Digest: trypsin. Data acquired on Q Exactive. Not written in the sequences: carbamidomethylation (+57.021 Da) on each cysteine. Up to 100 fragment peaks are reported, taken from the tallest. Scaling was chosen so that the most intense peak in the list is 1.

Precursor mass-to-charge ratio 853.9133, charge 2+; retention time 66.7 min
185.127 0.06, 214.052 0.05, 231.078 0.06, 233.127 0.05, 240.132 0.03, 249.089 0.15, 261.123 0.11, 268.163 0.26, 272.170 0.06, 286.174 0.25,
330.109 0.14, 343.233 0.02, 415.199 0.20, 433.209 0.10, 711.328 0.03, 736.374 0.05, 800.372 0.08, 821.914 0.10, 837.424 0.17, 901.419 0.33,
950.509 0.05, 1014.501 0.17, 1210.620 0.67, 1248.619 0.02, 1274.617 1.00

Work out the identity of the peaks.
y2 +PR 272.170, y6 800.372, y7 +T 901.419, y8 +I 1014.501, y10 +PY 1274.617, y11(2+) +M[Oxidation] 711.328, b2 +LA 185.127, b3 +T 286.174, b4 +M[Oxidation] 433.209, y6-CH4SO 736.374, y7-CH4SO 837.424, y8-CH4SO 950.509, y10-CH4SO 1210.620, b3-H2O 268.163, b4-H2O 415.199, precursor-CH4SO(2+) 821.914, internal TM[Oxidation]-H2O 231.078, internal PY-CO 233.127, internal TM[Oxidation] 249.089, internal PY 261.123

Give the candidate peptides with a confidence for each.
LATM[Oxidation]PYITSFFM[Oxidation]PR [90%]

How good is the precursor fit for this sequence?
Expected m/z 853.9177; deviation -5.1 ppm.

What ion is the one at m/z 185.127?
Assignment for m/z 185.127: b2, i.e. the first 2 residues (LA), charge 1+.

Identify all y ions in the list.
y2, y6, y7, y8, y10 and y11.